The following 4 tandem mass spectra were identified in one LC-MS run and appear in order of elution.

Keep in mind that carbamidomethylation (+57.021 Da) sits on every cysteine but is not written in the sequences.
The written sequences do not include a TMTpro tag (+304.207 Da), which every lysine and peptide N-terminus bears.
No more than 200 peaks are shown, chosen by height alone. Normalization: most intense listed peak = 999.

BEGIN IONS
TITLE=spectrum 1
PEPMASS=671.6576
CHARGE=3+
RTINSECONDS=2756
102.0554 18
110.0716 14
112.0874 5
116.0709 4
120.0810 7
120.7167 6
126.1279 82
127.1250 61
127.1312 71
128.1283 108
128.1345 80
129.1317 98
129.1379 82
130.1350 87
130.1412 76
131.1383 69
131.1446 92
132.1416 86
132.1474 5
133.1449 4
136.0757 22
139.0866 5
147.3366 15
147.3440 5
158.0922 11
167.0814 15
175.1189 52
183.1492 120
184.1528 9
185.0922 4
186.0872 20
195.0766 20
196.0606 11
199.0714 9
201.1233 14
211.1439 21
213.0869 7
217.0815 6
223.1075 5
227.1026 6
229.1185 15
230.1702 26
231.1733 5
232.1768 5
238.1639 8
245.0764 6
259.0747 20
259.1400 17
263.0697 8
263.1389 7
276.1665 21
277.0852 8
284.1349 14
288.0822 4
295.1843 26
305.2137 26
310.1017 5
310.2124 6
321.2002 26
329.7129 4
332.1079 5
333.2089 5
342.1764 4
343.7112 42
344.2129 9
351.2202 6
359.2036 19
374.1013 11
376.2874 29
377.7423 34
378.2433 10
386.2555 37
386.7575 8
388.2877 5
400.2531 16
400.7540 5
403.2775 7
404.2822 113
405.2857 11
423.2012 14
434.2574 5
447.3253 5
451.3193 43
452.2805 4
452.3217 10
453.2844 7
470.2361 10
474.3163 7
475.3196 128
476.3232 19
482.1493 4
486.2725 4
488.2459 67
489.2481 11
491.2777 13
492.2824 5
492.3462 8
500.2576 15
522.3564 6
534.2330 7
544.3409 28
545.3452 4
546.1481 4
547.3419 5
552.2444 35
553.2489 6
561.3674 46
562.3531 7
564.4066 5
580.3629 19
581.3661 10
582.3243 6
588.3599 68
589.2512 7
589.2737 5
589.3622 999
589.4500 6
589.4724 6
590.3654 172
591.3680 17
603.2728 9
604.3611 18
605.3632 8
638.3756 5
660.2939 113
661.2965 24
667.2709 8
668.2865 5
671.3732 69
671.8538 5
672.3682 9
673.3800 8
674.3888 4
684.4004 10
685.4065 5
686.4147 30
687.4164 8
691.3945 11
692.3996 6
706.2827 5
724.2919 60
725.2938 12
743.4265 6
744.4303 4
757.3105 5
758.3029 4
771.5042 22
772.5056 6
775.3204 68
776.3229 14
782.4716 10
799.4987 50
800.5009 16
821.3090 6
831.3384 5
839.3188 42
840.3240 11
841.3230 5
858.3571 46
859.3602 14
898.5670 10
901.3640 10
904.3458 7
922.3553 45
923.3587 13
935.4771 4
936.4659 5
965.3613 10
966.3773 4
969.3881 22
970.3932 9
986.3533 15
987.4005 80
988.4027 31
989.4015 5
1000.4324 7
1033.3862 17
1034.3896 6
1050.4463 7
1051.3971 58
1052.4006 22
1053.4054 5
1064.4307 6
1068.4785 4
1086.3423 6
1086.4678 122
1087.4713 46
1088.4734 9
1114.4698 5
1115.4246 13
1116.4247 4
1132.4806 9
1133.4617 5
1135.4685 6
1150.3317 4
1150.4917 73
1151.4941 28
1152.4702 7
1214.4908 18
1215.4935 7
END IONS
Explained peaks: 589.3622 is b3, 590.3654 is b3 isotope, 475.3196 is b2, 183.1492 is internal-PI-28, 404.2822 is b1, 660.2939 is y6-64, 128.1283 is reporter ion, 129.1317 is reporter ion, 131.1446 is reporter ion, 130.1350 is reporter ion, 132.1416 is reporter ion, 129.1379 is reporter ion, 126.1279 is reporter ion, 128.1345 is reporter ion, 130.1412 is reporter ion, 127.1312 is reporter ion, 131.1383 is reporter ion, 775.3204 is y7-64, 488.2459 is y4-64, 127.1250 is reporter ion, 724.2919 is y6, 1051.3971 is y9-64, 175.1189 is y1, 799.4987 is b5, 561.3674 is a3, 922.3553 is y8-64, 839.3188 is y7, 552.2444 is y4, 686.4147 is b4, 376.2874 is a1, 305.2137 is intact tag, 661.2965 is y6-64 isotope, 1052.4006 is y9-64 isotope, 771.5042 is a5, 211.1439 is internal-PI, 276.1665 is y2, 186.0872 is internal-AN, 259.0747 is internal-EM[Oxidation]-18, 476.3232 is b2 isotope, 359.2036 is y3-64, 102.0554 is imm(E), 591.3680 is b3 2nd isotope, 259.1400 is y2-17, 800.5009 is b5 isotope, 229.1185 is internal-VE, 986.3533 is y8, 423.2012 is y3, 776.3229 is y7-64 isotope, 201.1233 is internal-VE-28, 923.3587 is y8-64 isotope, 725.2938 is y6 isotope, 489.2481 is y4-64 isotope, 840.3240 is y7 isotope, 405.2857 is b1 isotope, 158.0922 is y1-17, 782.4716 is b5-17, 898.5670 is b6, 603.2728 is y5-64, 184.1528 is internal-PI-28 isotope, 667.2709 is y5, 687.4164 is b4 isotope, 263.0697 is internal-M[Oxidation]D, 277.0852 is internal-EM[Oxidation], 534.2330 is y4-18, 821.3090 is y7-18, 217.0815 is internal-DE-28, 553.2489 is y4 isotope, 772.5056 is a5 isotope, 245.0764 is internal-DE, 310.2124 is internal-PIV, 112.0874 is imm(R-17), 841.3230 is y7 2nd isotope, 1053.4054 is y9-64 2nd isotope, 706.2827 is y6-18, 447.3253 is a2, 132.1474 is reporter ion, 288.0822 is internal-DGD, 133.1449 is reporter ion
Interpretation: VANPIVEM[Oxidation]DGDEM[Oxidation]TR
Estimated probability: 99%
Precursor mass error: -0.3 ppm
Measured neutral mass: 2011.951 Da
Residues the ladder does not order: none

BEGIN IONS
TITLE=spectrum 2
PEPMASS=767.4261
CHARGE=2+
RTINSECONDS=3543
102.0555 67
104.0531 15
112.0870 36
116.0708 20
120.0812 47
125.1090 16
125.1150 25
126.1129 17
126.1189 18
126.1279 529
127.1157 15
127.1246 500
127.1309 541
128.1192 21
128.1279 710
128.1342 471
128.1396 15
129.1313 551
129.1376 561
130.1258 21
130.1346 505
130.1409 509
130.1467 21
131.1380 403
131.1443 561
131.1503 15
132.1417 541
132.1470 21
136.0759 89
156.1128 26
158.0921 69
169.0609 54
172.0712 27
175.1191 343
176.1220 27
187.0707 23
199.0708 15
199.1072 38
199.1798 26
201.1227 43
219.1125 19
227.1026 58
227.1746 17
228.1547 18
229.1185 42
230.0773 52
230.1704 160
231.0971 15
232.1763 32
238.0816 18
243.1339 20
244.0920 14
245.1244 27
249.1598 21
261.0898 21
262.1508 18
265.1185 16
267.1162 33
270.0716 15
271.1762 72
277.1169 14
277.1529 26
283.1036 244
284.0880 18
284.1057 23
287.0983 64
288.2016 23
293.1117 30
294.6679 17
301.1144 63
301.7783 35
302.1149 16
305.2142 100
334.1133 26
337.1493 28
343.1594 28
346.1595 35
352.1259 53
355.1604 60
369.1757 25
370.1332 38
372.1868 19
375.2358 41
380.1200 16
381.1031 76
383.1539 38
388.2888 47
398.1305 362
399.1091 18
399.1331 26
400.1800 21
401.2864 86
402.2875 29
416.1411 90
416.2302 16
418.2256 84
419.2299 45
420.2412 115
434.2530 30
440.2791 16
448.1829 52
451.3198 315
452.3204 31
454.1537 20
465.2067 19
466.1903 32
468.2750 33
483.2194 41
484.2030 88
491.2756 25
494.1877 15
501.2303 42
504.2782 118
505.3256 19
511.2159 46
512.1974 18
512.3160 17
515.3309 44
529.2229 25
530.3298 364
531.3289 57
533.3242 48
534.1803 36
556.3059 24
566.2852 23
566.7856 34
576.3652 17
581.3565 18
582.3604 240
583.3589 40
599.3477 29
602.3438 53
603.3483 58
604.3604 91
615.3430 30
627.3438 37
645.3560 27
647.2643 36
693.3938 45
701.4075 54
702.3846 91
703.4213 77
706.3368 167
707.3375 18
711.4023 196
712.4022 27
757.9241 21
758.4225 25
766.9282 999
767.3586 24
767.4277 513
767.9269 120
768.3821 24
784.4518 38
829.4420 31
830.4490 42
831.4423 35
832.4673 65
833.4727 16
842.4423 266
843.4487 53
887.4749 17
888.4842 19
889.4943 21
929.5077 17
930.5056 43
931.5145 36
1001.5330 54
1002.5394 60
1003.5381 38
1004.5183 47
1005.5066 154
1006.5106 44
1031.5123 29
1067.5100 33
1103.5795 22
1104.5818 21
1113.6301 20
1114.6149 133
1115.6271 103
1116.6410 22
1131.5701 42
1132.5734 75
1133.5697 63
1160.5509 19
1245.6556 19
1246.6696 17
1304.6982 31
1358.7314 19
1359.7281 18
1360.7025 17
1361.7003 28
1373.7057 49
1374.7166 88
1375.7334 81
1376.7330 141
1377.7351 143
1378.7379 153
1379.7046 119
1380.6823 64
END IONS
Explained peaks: 128.1279 is reporter ion, 129.1376 is reporter ion, 131.1443 is reporter ion, 129.1313 is reporter ion, 127.1309 is reporter ion, 132.1417 is reporter ion, 126.1279 is reporter ion, 767.4277 is precursor^2, 130.1409 is reporter ion, 130.1346 is reporter ion, 127.1246 is reporter ion, 128.1342 is reporter ion, 131.1380 is reporter ion, 530.3298 is y4, 175.1191 is y1, 283.1036 is internal-GNE-18, 1114.6149 is y10, 767.9269 is precursor^2 isotope, 420.2412 is b1, 1115.6271 is y10 isotope, 305.2142 is intact tag, 604.3604 is b3, 401.2864 is y3, 271.1762 is y2-17, 158.0921 is y1-17, 102.0555 is imm(E), 301.1144 is internal-GNE, 1002.5394 is y9 isotope, 531.3289 is y4 isotope, 1001.5330 is y9, 533.3242 is b2, 1004.5183 is b7, 930.5056 is y8, 1003.5381 is y9 2nd isotope, 627.3438 is y5-17, 931.5145 is y8 isotope, 112.0870 is imm(R-17), 829.4420 is y7, 402.2875 is y3 isotope, 176.1220 is y1 isotope, 758.4225 is precursor-18^2, 284.1057 is internal-GNE-18 isotope, 288.2016 is y2, 132.1470 is reporter ion, 130.1467 is reporter ion, 505.3256 is a2, 126.1189 is reporter ion, 576.3652 is a3, 512.3160 is y4-18, 302.1149 is internal-GNE isotope, 128.1396 is reporter ion, 131.1503 is reporter ion
Interpretation: DLATQGNEIIR
Estimated probability: 90%
Precursor mass error: -6.9 ppm
Measured neutral mass: 1532.838 Da
Residues the ladder does not order: Q5-N7

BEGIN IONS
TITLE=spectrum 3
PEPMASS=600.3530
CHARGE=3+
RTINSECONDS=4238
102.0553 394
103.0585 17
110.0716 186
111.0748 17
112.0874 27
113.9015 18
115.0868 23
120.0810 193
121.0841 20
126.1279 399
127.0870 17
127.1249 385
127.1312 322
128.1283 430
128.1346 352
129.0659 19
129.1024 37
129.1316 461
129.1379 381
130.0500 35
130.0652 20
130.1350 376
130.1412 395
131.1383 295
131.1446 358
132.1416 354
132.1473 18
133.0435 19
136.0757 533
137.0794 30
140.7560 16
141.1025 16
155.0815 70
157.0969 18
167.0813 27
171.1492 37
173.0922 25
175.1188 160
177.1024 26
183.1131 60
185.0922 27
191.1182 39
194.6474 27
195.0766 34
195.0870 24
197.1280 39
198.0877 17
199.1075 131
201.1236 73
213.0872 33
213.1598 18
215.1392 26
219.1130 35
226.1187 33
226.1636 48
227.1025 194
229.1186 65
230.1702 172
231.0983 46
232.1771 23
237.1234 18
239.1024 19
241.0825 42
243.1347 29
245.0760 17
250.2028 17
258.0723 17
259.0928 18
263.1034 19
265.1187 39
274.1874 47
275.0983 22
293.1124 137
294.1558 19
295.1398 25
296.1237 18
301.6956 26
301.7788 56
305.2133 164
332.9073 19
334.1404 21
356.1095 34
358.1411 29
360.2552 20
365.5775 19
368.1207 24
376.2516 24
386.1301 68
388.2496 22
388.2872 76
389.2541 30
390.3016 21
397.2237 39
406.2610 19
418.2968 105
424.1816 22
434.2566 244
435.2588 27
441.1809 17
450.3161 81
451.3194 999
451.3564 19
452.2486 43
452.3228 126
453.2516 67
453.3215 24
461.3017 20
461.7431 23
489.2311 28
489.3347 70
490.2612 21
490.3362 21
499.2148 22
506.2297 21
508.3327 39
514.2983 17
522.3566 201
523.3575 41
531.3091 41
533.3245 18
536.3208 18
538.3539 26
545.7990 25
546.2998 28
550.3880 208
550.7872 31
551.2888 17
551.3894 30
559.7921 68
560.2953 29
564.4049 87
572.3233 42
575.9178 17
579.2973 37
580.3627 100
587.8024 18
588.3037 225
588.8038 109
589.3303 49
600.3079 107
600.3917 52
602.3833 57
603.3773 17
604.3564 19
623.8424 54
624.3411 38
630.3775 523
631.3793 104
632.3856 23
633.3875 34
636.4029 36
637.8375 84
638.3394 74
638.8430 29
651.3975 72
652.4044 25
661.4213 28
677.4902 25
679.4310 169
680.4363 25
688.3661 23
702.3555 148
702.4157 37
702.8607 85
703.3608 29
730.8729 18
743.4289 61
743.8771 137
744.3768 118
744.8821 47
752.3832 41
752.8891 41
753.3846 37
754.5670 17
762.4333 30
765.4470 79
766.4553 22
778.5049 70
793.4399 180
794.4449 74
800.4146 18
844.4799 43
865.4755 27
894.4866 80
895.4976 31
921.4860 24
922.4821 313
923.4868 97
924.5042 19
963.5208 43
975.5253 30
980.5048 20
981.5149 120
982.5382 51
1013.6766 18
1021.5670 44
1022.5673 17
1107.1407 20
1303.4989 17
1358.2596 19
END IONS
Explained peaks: 451.3194 is y1, 136.0757 is imm(Y), 630.3775 is b3, 129.1316 is reporter ion, 128.1283 is reporter ion, 126.1279 is reporter ion, 130.1412 is reporter ion, 102.0553 is imm(E), 127.1249 is reporter ion, 129.1379 is reporter ion, 130.1350 is reporter ion, 131.1446 is reporter ion, 132.1416 is reporter ion, 128.1346 is reporter ion, 127.1312 is reporter ion, 922.4821 is b5, 131.1383 is reporter ion, 434.2566 is b1, 588.3037 is internal-PVYEV, 550.3880 is y2, 793.4399 is b4, 679.4310 is y3, 305.2133 is intact tag, 452.3228 is y1 isotope, 631.3793 is b3 isotope, 923.4868 is b5 isotope, 894.4866 is a5, 765.4470 is a4, 794.4449 is b4 isotope, 778.5049 is y4, 602.3833 is a3, 226.1636 is y1^2, 531.3091 is b2, 895.4976 is a5 isotope, 551.3894 is y2 isotope, 137.0794 is imm(Y) isotope, 489.2311 is internal-PVYE, 661.4213 is y3-18, 435.2588 is b1 isotope, 680.4363 is y3 isotope, 632.3856 is b3 2nd isotope, 766.4553 is a4 isotope, 406.2610 is a1, 132.1473 is reporter ion, 103.0585 is imm(E) isotope
Interpretation: EPVYEVVEVK
Estimated probability: 99%
Precursor mass error: -0.1 ppm
Measured neutral mass: 1798.037 Da
Residues the ladder does not order: none

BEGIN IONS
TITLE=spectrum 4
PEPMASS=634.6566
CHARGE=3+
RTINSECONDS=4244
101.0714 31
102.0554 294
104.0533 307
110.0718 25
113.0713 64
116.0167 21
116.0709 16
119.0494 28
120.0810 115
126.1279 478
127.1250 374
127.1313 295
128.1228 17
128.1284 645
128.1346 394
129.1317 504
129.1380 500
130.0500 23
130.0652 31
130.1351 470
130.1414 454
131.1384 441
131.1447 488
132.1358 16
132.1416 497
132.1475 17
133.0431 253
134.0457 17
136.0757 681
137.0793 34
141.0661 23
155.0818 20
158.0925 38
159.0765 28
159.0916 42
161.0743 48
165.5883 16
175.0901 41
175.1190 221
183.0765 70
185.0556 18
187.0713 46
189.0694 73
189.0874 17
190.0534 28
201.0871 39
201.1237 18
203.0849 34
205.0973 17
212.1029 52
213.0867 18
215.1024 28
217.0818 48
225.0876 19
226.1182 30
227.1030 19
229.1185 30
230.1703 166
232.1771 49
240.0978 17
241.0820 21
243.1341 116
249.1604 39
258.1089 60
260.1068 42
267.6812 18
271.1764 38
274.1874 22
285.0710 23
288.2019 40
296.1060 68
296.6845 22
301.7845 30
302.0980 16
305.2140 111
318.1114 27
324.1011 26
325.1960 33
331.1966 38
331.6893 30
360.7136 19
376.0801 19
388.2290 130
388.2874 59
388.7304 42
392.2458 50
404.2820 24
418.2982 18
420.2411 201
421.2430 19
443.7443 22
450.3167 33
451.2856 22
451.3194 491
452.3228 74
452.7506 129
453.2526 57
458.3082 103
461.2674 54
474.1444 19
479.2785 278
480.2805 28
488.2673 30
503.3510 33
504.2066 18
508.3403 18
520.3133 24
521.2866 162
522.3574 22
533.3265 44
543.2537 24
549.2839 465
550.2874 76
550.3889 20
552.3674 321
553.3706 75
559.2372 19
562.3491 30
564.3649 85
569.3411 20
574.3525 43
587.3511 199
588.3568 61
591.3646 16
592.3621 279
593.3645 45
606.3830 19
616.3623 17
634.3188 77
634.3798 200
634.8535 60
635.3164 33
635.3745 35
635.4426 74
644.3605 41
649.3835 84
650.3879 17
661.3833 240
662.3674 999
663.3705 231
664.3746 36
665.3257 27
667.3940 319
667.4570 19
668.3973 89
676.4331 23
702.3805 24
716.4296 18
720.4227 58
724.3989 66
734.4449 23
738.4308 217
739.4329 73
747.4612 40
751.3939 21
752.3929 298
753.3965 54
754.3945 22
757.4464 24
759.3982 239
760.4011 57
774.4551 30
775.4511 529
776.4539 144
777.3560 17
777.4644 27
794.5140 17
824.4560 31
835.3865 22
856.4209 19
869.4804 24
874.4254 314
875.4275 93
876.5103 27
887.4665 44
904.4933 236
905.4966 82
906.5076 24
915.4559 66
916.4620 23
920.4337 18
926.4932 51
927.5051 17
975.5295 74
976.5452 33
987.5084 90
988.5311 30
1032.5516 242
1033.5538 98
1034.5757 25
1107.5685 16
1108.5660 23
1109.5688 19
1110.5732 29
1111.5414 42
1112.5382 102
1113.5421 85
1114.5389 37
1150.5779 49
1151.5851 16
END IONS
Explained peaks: 136.0757 is imm(Y), 128.1284 is reporter ion, 129.1317 is reporter ion, 129.1380 is reporter ion, 132.1416 is reporter ion, 131.1447 is reporter ion, 126.1279 is reporter ion, 130.1351 is reporter ion, 130.1414 is reporter ion, 131.1384 is reporter ion, 128.1346 is reporter ion, 127.1250 is reporter ion, 874.4254 is y8, 752.3929 is b4, 127.1313 is reporter ion, 102.0554 is imm(E), 592.3621 is b3, 479.2785 is b2, 133.0431 is imm(C(cam)), 759.3982 is y7, 175.1190 is y1, 587.3511 is y5, 305.2140 is intact tag, 458.3082 is y4, 875.4275 is y8 isotope, 987.5084 is y9, 564.3649 is a3, 724.3989 is a4, 915.4559 is b5, 588.3568 is y5 isotope, 760.4011 is y7 isotope, 461.2674 is b2-18, 753.3965 is b4 isotope, 392.2458 is b1, 1150.5779 is y10, 593.3645 is b3 isotope, 887.4665 is a5, 574.3525 is b3-18, 288.2019 is y2, 271.1764 is y2-17, 158.0925 is y1-17, 137.0793 is imm(Y) isotope, 480.2805 is b2 isotope, 702.3805 is y6, 916.4620 is b5 isotope, 451.2856 is a2, 754.3945 is b4 2nd isotope, 569.3411 is y5-18, 856.4209 is y8-18, 134.0457 is imm(C(cam)) isotope, 128.1228 is reporter ion, 132.1475 is reporter ion, 132.1358 is reporter ion, 302.0980 is internal-GDE, 1151.5851 is y10 isotope
Interpretation: SSICYIDGDEGILR
Estimated probability: 99%
Precursor mass error: -2.4 ppm
Measured neutral mass: 1900.948 Da
Residues the ladder does not order: G11-I12

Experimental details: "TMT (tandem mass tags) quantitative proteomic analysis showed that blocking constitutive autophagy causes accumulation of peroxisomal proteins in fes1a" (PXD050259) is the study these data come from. Sample origin: Arabidopsis thaliana. Experimental condition: material: seedlings; medium: MS solid medium. The proteins had been digested by trypsin. MS instrument: Q Exactive HF | fragmentation: HCD.